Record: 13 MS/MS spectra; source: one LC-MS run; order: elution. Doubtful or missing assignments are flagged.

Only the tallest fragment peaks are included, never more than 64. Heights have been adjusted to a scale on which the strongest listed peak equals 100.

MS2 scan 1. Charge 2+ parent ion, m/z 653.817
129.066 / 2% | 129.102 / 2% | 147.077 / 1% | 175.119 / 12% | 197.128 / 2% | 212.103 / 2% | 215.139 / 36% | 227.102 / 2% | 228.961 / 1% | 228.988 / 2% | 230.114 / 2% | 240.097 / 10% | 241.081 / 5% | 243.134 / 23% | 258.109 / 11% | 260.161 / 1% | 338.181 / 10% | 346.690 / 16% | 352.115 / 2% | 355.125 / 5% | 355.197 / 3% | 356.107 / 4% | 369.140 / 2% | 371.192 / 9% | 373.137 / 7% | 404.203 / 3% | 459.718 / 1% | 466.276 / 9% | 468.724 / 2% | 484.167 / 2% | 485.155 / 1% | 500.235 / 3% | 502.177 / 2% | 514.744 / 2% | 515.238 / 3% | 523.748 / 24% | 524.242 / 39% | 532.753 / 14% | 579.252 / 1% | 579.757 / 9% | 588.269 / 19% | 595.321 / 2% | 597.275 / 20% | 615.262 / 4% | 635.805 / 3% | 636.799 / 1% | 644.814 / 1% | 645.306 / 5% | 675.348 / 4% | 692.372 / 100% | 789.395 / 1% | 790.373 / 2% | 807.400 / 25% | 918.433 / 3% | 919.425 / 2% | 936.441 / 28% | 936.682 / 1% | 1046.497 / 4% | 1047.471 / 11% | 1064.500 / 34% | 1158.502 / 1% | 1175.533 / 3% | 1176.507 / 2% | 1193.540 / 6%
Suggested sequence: none found

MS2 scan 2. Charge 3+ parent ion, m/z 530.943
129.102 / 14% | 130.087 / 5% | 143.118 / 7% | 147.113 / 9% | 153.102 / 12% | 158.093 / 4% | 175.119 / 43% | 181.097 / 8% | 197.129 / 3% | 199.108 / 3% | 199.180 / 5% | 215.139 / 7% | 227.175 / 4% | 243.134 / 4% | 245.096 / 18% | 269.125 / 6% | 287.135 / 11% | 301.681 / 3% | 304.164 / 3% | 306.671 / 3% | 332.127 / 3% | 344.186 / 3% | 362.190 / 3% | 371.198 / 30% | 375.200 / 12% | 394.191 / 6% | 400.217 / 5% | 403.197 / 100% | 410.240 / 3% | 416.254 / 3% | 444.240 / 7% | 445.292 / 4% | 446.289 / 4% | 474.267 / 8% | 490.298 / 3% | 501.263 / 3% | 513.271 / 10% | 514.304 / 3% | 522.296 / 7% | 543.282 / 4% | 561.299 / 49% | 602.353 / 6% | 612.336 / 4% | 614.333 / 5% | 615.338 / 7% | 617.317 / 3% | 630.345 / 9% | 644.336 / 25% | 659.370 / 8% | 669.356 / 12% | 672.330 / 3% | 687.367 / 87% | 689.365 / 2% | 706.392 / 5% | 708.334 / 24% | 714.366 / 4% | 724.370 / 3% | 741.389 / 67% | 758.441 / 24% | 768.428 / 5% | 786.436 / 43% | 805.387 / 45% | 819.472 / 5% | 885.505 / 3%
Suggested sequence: KTAE[+14.0157]SVGVPM[+15.9949]SVAER
Reliability: about even, 45%
Not ruled out: K[+14.0157]TAESVGVPM[+15.9949]SVAER, about even, 40%
The doubt is over which residue is modified.
Fragment assignments under the best match:
y(7)++: 403.197
b(7)+: 687.367
y(7)-CH4SO+: 741.389
y(5)+: 561.299
y(7)+: 805.387
y(1)+: 175.119
b(8)+: 786.436
y(7)-CH4SO++: 371.198
b(13)++: 644.336
a(8)+: 758.441
y(6)+: 708.334
PM[+15.9949] internal: 245.096
b(7)-H2O+: 669.356
y(3)+: 375.200
y(2)-NH3+: 287.135
b(5)-H2O+: 513.271
b(6)+: 630.345
y(4)+: 474.267
a(7)+: 659.370
b(4)+: 444.240
y(7)-H2O++: 394.191
a(6)+: 602.353
b(8)-H2O+: 768.428
b(6)-H2O+: 612.336
y(1)-NH3+: 158.093
y(2)+: 304.164
PM[+15.9949]S internal: 332.127
y(13)-H2O++: 672.330
b(7)++: 344.186
VP internal: 197.129
a(4)+: 416.254
b(6)-H2O++: 306.671

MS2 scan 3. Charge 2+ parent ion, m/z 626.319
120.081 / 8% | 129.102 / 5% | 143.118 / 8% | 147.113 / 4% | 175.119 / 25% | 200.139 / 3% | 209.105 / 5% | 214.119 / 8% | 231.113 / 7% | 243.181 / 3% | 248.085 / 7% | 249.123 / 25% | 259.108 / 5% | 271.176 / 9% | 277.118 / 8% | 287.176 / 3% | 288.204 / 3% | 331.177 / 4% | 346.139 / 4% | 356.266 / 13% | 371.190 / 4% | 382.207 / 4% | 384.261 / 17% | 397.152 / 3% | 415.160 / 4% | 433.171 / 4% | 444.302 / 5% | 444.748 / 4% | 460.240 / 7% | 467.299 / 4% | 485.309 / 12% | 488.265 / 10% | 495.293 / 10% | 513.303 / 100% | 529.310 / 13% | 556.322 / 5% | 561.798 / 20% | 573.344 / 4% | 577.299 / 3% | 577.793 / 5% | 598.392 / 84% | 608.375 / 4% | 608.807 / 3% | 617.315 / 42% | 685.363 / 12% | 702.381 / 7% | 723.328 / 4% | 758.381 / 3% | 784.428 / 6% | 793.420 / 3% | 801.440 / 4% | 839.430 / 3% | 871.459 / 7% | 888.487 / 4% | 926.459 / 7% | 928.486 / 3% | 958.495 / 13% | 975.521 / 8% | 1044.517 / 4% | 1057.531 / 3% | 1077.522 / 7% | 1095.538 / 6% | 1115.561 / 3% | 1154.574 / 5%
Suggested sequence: PPEAVNDPSGIR
Reliability: almost certain, 99%
Bond coverage: 7 of 11 | Specificity: one end was not made by the enzyme | Order not fixed by the main ion series: A4-V5, N6-D7, P8-G10
Fragment assignments:
precursor-H2O++: 617.315
y(1)+: 175.119
y(5)+: 529.310
y(2)-NH3+: 271.176
b(11)+: 1077.522
y(11)+: 1154.574
y(11)++: 577.793
b(7)+: 723.328
y(8)-H2O+: 839.430
y(9)+: 928.486
y(7)+: 758.381
y(2)+: 288.204
y(10)+: 1057.531

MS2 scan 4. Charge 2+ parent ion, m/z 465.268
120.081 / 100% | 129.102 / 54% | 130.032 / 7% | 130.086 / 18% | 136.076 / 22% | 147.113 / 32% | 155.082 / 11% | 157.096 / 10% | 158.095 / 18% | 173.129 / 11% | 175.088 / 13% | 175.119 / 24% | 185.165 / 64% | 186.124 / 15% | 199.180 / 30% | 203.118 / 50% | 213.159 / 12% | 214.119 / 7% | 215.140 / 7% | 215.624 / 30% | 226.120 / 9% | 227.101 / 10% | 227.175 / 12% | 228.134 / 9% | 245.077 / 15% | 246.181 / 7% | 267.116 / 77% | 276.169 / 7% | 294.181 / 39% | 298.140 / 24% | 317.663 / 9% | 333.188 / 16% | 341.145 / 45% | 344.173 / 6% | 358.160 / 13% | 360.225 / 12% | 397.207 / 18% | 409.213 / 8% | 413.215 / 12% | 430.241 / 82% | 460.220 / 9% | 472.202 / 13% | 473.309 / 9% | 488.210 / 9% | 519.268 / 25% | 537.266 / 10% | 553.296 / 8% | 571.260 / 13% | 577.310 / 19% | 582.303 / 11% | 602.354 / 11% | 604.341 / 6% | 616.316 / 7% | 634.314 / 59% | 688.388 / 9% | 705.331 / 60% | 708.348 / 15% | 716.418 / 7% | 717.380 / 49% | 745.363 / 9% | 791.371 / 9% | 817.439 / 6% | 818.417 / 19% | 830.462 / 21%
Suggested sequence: unidentified

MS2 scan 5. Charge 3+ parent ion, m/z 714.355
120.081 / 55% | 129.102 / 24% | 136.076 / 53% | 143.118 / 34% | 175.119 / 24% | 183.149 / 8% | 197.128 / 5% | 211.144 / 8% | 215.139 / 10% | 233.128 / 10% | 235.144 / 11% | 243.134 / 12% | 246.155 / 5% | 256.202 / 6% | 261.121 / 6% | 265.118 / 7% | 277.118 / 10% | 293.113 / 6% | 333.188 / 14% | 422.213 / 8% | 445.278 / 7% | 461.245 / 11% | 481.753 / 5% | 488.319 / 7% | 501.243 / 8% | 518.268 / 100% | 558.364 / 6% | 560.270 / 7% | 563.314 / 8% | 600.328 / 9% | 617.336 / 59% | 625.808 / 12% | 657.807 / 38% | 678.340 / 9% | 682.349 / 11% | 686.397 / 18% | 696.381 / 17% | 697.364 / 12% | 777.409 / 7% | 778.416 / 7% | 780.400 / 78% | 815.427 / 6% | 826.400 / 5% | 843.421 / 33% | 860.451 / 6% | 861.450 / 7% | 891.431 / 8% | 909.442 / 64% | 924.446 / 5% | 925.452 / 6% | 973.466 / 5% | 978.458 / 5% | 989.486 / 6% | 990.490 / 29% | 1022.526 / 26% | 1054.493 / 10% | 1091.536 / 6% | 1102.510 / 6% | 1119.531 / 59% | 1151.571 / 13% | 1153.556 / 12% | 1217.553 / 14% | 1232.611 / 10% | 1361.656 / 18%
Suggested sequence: LK[+14.0157]TENNEFEIEYVGQGTR
Reliability: highly likely, 85%
Bond coverage: 11 of 17 | Order not fixed by the main ion series: L1-K2, T3-E7, G16-T17
Fragment assignments:
y(5)+: 518.268
y(7)+: 780.400
y(8)+: 909.442
b(9)+: 1119.531
y(6)+: 617.336
imm F: 120.081
imm Y: 136.076
b(7)+: 843.421
b(8)+: 990.490
y(9)+: 1022.526
y(1)+: 175.119
b(11)+: 1361.656
y(3)+: 333.188
y(10)+: 1151.571
EI internal: 243.134
y(4)+: 461.245
EF internal: 277.118
EI-CO internal: 215.139
b(10)+: 1232.611
y(5)-NH3+: 501.243
y(8)-H2O+: 891.431
b(7)++: 422.213
EY-CO internal: 265.118
b(9)++: 560.270
b(2)+: 256.202
EY internal: 293.113
a(9)+: 1091.536
b(9)-NH3+: 1102.510
a(7)+: 815.427
b(7)-NH3+: 826.400
b(16)-H2O++: 924.446
b(8)-NH3+: 973.466

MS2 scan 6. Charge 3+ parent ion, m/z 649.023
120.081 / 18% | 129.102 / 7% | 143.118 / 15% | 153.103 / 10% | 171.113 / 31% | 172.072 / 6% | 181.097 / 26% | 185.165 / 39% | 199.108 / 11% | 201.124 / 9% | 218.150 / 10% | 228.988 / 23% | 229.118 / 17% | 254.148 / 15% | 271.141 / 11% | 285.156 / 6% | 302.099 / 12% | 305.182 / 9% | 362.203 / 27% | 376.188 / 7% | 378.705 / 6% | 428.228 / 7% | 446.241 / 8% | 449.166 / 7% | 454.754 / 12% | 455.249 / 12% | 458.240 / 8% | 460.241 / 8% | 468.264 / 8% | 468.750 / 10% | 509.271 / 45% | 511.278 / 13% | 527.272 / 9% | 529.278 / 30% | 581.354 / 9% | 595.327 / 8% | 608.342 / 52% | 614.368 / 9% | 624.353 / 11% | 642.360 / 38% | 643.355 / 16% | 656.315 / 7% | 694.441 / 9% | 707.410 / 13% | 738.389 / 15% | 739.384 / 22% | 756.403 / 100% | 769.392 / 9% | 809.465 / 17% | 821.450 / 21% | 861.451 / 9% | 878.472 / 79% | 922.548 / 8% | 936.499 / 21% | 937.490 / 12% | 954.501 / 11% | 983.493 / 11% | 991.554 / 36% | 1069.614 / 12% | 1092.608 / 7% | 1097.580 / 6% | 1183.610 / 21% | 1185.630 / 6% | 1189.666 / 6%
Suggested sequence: EK[+14.0157]WAINPTLGNVVFGSAK
Reliability: more likely than not, 65%
Not ruled out: E[+14.0157]KWAINPTLGNVVFGSAK, less likely, 20%
The doubt is over which residue is modified.
Fragment assignments under the best match:
b(6)+: 756.403
y(9)+: 878.472
y(6)+: 608.342
y(5)+: 509.271
b(5)+: 642.360
y(10)+: 991.554
LG internal: 171.113
b(4)+: 529.278
y(4)+: 362.203
PT-H2O internal: 181.097
b(6)-NH3+: 739.384
y(8)+: 821.450
b(8)-H2O+: 936.499
imm F: 120.081
LG-CO internal: 143.118
b(6)-H2O+: 738.389
b(2)-H2O+: 254.148
y(7)+: 707.410
PT internal: 199.108
b(8)+: 954.501
b(5)-H2O+: 624.353
GNV internal: 271.141
b(8)-H2O++: 468.750
y(2)+: 218.150
y(3)+: 305.182
y(9)-NH3+: 861.451
y(2)-NH3+: 201.124
a(5)+: 614.368
b(3)+: 458.240
y(12)++: 595.327
y(1)-H2O+: 129.102
y(11)+: 1092.608
y(12)+: 1189.666
GN internal: 172.072
LGN internal: 285.156
b(6)++: 378.705

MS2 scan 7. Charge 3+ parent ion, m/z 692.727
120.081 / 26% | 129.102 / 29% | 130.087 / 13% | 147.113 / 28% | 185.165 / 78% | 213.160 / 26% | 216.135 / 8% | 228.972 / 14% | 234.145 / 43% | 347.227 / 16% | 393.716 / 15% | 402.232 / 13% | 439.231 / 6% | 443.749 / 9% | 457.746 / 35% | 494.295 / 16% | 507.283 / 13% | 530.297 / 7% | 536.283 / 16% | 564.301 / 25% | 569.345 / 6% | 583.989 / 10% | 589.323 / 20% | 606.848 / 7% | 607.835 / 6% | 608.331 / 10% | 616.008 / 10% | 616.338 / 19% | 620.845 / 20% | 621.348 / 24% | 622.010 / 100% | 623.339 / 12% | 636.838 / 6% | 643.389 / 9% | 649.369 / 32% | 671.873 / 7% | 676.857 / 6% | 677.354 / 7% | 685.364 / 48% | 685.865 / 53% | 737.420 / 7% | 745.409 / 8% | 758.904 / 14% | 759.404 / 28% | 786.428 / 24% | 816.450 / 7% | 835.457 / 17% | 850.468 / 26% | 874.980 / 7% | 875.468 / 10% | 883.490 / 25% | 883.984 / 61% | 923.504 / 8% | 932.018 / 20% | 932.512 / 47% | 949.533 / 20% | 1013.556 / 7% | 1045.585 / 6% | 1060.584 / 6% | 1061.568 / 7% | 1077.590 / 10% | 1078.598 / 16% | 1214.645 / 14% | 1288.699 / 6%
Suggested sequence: IVPPGNGIIHQVNLEFLSK with an M+1 precursor
Reliability: highly likely, 85%
Not ruled out: IVPPGN[+0.9840]GIIHQVNLEFLSK, less likely, 10%
Either deamidation, or the instrument picked a heavier isotope.
Bond coverage: 11 of 18 | Order not fixed by the main ion series: I1-V2, P4-I9, N13-L14
Fragment assignments under the best match:
a(2)+: 185.165
y(16)++ M+1: 883.984
y(8)-NH3+: 932.512
y(2)+: 234.145
y(1)-H2O+: 129.102
y(1)+: 147.113
b(2)+: 213.160
y(7)+: 850.468
imm F: 120.081
y(16)++: 883.490
y(17)++: 932.018
y(8)+: 949.533
y(16)+++: 589.323
y(4)+: 494.295
y(9)+ M+1: 1078.598
PPGNGI internal: 536.283
y(3)+: 347.227
y(10)+: 1214.645
y(1)-NH3+: 130.087
y(5)+: 623.339
y(9)+: 1077.590
y(10)++ M+1: 608.331
y(17)-NH3++: 923.504
y(2)-H2O+: 216.135
y(16)-NH3++: 874.980
y(9)-H2O++: 530.297
PGNGI internal: 439.231
y(9)-NH3+: 1060.584
y(10)++: 607.835

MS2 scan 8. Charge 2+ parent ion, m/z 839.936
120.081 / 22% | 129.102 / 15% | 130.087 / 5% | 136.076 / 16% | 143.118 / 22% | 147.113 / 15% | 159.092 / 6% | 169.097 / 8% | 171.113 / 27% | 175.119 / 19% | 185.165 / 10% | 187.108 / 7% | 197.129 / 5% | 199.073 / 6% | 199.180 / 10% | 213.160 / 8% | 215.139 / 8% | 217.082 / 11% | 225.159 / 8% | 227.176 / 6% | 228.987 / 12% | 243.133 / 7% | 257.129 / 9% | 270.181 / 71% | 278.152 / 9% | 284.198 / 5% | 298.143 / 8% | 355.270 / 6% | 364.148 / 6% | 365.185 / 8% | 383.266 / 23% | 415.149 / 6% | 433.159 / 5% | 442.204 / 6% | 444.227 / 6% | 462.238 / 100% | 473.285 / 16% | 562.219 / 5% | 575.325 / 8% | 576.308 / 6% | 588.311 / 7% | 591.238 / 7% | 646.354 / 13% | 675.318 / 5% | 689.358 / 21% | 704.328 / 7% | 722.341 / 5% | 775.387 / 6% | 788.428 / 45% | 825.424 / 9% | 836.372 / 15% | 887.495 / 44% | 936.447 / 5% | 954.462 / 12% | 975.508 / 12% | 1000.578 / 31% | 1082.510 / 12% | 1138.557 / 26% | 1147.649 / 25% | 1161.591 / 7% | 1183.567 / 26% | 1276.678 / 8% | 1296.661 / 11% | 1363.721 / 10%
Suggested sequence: VSESEFLVVTN[+0.9840]AINR
Reliability: highly likely, 95%
Bond coverage: 10 of 14 | Order not fixed by the main ion series: V1-S2, S4-E5, A12-N14
Fragment assignments:
y(7)+: 788.428
y(8)+: 887.495
y(9)+: 1000.578
y(10)+: 1147.649
imm F: 120.081
y(6)+: 689.358
y(1)+: 175.119
y(4)+: 473.285
y(12)+: 1363.721
b(3)-H2O+: 298.143
b(2)-H2O+: 169.097
y(5)+: 588.311
b(2)+: 187.108
SEF internal: 364.148
SESE internal: 433.159

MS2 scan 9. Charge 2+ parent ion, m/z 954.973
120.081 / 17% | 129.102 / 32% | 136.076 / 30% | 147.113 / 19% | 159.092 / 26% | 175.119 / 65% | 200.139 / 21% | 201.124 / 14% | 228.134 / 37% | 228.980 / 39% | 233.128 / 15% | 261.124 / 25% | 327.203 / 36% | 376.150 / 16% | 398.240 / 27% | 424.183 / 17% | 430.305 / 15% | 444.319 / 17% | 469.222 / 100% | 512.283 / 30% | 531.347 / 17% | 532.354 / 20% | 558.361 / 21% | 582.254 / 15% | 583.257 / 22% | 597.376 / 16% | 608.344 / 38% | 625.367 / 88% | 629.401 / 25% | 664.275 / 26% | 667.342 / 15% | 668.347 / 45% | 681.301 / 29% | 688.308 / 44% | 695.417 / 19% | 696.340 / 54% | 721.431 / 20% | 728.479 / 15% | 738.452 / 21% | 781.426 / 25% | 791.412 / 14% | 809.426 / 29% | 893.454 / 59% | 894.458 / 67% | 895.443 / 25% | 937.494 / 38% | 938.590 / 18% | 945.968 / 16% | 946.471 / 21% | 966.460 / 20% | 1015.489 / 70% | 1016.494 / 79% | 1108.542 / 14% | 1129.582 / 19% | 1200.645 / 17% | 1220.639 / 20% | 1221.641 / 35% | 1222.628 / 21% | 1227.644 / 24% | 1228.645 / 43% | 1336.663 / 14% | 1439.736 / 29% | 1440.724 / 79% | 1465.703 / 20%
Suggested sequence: GVMREDIVDLVPDYMR with an M+1 precursor
Reliability: highly likely, 90%
Bond coverage: 5 of 15 | Order not fixed by the main ion series: G1-D6, I7-D9, L10-V11, P12-D13, Y14-M15
Fragment assignments:
y(3)+: 469.222
b(9)+ M+1: 1016.494
b(9)+: 1015.489
y(7)+ M+1: 894.458
y(1)+: 175.119
y(7)+: 893.454
b(6)+: 688.308
b(11)+ M+1: 1228.645
y(10)+ M+1: 1221.641
a(2)+: 129.102
imm Y: 136.076
y(5)+: 681.301
b(13)+: 1439.736
y(5)-NH3+: 664.275
b(11)+: 1227.644
precursor-NH3++ M+1: 946.471
y(10)+: 1220.639
precursor-NH3++: 945.968
PDY internal: 376.150

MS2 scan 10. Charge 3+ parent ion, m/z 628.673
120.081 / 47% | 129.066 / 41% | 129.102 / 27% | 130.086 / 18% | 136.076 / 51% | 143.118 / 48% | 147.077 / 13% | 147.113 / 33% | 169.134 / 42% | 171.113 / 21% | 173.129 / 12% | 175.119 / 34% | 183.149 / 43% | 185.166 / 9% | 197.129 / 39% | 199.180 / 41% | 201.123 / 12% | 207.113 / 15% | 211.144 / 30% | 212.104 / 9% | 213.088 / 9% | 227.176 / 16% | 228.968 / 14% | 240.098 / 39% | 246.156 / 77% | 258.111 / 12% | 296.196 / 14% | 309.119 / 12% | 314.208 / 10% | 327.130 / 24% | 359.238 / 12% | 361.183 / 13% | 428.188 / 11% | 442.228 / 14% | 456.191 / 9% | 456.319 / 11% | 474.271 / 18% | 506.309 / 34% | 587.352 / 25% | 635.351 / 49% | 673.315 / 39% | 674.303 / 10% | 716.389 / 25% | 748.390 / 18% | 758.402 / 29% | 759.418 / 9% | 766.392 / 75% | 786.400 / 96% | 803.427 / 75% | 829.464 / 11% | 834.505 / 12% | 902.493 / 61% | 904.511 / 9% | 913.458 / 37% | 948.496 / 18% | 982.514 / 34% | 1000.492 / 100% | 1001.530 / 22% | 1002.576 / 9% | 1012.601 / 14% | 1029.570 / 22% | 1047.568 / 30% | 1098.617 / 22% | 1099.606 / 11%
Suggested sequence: K[+14.0157]AGDETGLPVVSEILDAR
Reliability: more likely than not, 65%
Not ruled out: KAGD[+14.0157]ETGLPVVSEILDAR, less likely, 15%; KAGDE[+14.0157]TGLPVVSEILDAR, less likely, 5%
The doubt is over which residue is modified.
Fragment assignments under the best match:
b(8)+: 786.400
y(2)+: 246.156
y(7)+: 803.427
y(8)+: 902.493
b(7)+: 673.315
b(2)-NH3+: 197.129
b(10)+: 982.514
y(1)+: 175.119
a(8)+: 758.402
y(6)+: 716.389
y(5)+: 587.352
y(10)+: 1098.617
y(4)+: 474.271
PVV internal: 296.196
b(9)++: 442.228
y(3)+: 361.183

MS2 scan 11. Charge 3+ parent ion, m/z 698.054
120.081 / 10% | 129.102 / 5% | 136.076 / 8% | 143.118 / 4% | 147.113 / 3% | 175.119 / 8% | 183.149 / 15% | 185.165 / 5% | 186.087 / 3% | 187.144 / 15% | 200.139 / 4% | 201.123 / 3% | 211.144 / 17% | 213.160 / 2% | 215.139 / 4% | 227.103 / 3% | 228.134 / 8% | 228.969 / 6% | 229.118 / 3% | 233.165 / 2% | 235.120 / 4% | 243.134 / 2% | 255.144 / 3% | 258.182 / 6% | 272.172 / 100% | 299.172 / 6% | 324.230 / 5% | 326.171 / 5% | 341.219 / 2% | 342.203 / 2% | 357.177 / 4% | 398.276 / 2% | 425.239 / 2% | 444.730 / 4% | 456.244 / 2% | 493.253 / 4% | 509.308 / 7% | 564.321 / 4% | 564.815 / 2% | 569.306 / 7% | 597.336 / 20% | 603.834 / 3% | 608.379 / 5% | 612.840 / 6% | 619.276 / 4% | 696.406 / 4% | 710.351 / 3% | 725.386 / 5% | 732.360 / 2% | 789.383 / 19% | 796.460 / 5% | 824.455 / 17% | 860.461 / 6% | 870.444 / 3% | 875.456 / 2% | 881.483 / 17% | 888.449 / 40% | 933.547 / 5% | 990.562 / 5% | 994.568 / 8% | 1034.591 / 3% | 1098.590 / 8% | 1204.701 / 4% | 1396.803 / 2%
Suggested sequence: K[+14.0157]M[+15.9949]AEELGVPLLGQVPLDPR
Reliability: about even, 55%
Not ruled out: KM[+15.9949]AE[+14.0157]ELGVPLLGQVPLDPR, less likely, 15%; KM[+15.9949]AEE[+14.0157]LGVPLLGQVPLDPR, less likely, 15%
The doubt is over which residue is modified.
Fragment assignments under the best match:
y(2)+: 272.172
b(8)+: 888.449
y(5)+: 597.336
b(7)+: 789.383
y(8)+: 881.483
PL internal: 211.144
y(7)+: 824.455
PL-CO internal: 183.149
y(1)+: 175.119
b(10)+: 1098.590
QV internal: 228.134
y(9)+: 994.568
PLLGQ internal: 509.308
a(8)+: 860.461
y(5)++: 299.172
b(7)-CH4SO+: 725.386
PLLGQV internal: 608.379
PLD internal: 326.171
PLL internal: 324.230
y(6)+: 696.406
b(8)++: 444.730
b(5)+: 619.276
QV-CO internal: 200.139
y(11)+: 1204.701
b(9)++: 493.253
EL-CO internal: 215.139
LD internal: 229.118
GQ internal: 186.087
LD-CO internal: 201.123
b(8)-H2O+: 870.444
y(2)-NH3+: 255.144
b(10)-CH4SO+: 1034.591
VPLD internal: 425.239
EL internal: 243.134
b(6)+: 732.360

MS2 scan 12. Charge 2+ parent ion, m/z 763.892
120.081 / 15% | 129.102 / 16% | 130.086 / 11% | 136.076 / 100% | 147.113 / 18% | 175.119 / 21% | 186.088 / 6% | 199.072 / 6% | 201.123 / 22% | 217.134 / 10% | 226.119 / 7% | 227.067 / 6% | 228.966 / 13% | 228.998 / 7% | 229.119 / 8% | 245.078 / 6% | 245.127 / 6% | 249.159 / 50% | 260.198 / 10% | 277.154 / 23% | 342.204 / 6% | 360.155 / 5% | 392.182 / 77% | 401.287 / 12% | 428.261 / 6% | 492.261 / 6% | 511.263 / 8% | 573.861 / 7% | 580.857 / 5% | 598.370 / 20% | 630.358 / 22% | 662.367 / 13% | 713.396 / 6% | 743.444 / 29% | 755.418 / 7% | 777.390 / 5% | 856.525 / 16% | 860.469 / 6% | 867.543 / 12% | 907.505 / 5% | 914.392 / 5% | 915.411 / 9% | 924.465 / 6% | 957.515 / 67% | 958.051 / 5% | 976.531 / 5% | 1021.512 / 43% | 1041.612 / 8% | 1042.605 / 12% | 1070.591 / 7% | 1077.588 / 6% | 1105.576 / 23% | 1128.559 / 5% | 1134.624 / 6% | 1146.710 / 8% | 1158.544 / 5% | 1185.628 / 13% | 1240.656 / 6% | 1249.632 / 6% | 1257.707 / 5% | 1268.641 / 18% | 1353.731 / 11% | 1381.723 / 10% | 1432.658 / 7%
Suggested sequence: YLDLPFDGIGLM[+15.9949]R with an M+1 precursor
Reliability: almost certain, 99%
Bond coverage: 8 of 12 | Order not fixed by the main ion series: Y1-L2, G8-I9, G10-M12
Fragment assignments:
imm Y: 136.076
b(3)+: 392.182
y(9)-CH4SO+: 957.515
a(2)+: 249.159
y(9)+: 1021.512
b(2)+: 277.154
y(1)+: 175.119
y(6)-CH4SO+: 598.370
imm F: 120.081
y(11)-CH4SO+: 1185.628
y(6)+: 662.367
y(9)++: 511.263
y(11)+: 1249.632
LDL internal: 342.204
y(7)-CH4SO+: 713.396
y(8)-CH4SO+: 860.469
y(4)+: 492.261
y(8)+: 924.465
y(4)-CH4SO+: 428.261
y(7)+: 777.390
PFD internal: 360.155

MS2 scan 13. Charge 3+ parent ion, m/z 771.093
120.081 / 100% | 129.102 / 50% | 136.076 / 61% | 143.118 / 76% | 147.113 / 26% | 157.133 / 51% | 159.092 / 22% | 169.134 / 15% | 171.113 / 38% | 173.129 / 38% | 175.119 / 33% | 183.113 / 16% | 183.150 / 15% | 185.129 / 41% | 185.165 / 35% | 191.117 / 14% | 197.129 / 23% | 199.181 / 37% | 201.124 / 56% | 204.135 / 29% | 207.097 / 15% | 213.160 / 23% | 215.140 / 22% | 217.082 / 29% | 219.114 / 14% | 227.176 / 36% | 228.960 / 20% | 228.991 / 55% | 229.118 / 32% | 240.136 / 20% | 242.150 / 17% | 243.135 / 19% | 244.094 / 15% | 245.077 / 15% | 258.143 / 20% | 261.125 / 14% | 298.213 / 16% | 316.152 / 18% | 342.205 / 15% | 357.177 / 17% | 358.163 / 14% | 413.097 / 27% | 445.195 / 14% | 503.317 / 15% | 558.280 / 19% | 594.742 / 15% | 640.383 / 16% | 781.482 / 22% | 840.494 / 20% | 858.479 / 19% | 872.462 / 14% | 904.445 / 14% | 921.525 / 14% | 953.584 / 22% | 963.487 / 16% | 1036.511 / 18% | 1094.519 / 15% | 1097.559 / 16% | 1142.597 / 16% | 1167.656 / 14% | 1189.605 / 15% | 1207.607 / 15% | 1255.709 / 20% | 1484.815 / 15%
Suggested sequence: AVSLDELVTQSDVISIHVTVGK with an M+1 precursor
Reliability: highly likely, 90%
Bond coverage: 9 of 21 | Order not fixed by the main ion series: A1-V2, L4-S11, D12-V13, S15-I16, V18-V20
Fragment assignments:
a(2)+: 143.118
y(1)-H2O+: 129.102
b(2)+: 171.113
y(2)+: 204.135
y(1)+: 147.113
y(9)+: 953.584
b(3)+: 258.143
b(3)-H2O+: 240.136
y(8)+: 840.494
y(6)+: 640.383
y(5)+: 503.317
y(11)+: 1167.656

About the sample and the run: Recorded for this sample: organism: Metallosphaera javensis; material: whole cells; treatment: none (host monoculture). Protease used: trypsin. How were the spectra acquired? On Orbitrap Exploris 480, using HCD.